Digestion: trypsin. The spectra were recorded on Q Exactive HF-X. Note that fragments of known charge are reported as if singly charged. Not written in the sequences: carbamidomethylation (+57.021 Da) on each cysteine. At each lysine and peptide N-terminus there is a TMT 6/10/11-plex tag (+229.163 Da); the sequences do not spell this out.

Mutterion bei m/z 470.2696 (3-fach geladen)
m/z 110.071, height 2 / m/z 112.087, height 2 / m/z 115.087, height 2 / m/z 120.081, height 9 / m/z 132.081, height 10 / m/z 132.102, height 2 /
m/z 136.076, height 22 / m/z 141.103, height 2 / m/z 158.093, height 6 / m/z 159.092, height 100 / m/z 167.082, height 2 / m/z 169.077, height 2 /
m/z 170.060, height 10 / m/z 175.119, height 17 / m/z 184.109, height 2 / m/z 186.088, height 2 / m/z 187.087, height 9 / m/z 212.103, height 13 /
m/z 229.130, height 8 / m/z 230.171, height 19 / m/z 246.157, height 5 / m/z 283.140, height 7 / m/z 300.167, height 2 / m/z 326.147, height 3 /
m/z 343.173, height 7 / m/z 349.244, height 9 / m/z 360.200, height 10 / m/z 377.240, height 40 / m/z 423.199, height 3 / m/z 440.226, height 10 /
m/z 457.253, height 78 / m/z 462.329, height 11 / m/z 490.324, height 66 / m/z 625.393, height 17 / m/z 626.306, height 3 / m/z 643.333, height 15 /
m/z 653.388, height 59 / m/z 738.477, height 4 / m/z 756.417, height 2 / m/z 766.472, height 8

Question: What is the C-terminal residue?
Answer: That is arginine (R).

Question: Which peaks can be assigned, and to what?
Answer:
112.087	imm. R-NH3
120.081	imm. F
136.076	imm. Y
158.093	y1-NH3
159.092	imm. W
175.119	y1
184.109	int(PN-CO)
186.088	int(NA)
212.103	int(PN)
229.130	y4(2+)
230.171	tag ion
246.157	y2
283.140	int(PNA)
343.173	y3-NH3
349.244	a1
360.200	y3
377.240	b1
440.226	y4-NH3
457.253	y4
462.329	a2
490.324	b2
625.393	a3
626.306	y5-NH3
643.333	y5
653.388	b3
738.477	a4
756.417	y6
766.472	b4

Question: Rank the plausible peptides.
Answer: FLYIWPNAR, 99%

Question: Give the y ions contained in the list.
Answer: y1, y2, y3, y4, y5 and y6.

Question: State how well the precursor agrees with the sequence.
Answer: Taking 470.2695 as the calculated m/z, the error equals +0.3 ppm.